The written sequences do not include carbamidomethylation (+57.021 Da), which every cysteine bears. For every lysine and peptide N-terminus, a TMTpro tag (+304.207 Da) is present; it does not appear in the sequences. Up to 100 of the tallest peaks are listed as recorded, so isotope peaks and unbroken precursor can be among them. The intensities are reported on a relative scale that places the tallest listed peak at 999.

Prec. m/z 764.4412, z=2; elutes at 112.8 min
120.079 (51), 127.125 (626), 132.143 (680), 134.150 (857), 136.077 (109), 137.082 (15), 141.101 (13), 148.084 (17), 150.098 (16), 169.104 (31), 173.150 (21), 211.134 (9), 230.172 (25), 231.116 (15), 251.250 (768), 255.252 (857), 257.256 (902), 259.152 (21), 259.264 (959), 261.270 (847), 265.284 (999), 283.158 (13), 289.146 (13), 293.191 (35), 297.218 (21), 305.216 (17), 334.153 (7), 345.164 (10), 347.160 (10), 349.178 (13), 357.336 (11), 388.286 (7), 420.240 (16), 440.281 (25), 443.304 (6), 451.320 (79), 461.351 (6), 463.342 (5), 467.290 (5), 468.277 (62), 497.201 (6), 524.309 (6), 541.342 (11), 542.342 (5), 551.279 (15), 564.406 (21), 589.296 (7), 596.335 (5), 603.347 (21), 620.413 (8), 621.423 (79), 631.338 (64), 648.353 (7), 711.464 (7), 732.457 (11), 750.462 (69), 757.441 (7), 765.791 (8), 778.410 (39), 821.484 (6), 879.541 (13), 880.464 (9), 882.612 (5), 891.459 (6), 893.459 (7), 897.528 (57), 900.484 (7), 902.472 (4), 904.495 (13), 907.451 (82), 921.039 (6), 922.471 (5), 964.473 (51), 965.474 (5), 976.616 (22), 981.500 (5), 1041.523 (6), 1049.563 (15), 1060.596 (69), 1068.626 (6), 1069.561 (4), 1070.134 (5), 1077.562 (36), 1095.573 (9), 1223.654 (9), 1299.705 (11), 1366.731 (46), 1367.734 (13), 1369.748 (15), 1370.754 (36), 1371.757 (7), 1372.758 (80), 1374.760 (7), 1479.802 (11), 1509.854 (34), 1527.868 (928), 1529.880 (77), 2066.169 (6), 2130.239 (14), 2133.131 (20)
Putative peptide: YYFEGIK
Confidence: 90%
Mods: only the fixed ones
Molecular formula: C62[13C]14H112N10[15N]4O18
Monoisotopic mass: 1526.8630 Da
Intensity explained: 39%
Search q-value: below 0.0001
Source protein: Activator of 90 kDa heat shock protein ATPase homolog 1 (Ahsa1, G3H638)
Species: Cricetulus griseus
Precursor neutral mass: 1526.868 Da
Residues the ladder does not order: none
Matched peaks: 1527.868 -> precursor+; 134.150 -> tag reporter; 132.143 -> tag reporter; 127.125 -> tag reporter; 136.077 -> immonium Y; 907.451 -> b4+; 451.320 -> y1+; 621.423 -> y3+; 750.462 -> y4+; 1060.596 -> y6+; 631.338 -> b2+; 468.277 -> b1+; 897.528 -> y5+; 964.473 -> b5+; 120.079 -> immonium F; 778.410 -> b3+; 1077.562 -> b6+; 440.281 -> a1+; 564.406 -> y2+; 603.347 -> a2+; 305.216 -> tag ion; 1049.563 -> a6+; 137.082 -> immonium Y isotope; 732.457 -> y4-H2O+; 965.474 -> b5+ isotope

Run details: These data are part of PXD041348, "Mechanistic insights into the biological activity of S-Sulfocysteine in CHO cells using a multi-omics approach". Sampled organism(s): Cricetulus griseus. The sample: run type: fraction series; strain: CHO-K1 GS; material: cells; extract: tryptic peptides, high pH reversed-phase fraction; fraction: fraction 3. Digested with trypsin. The data come from timsTOF Pro.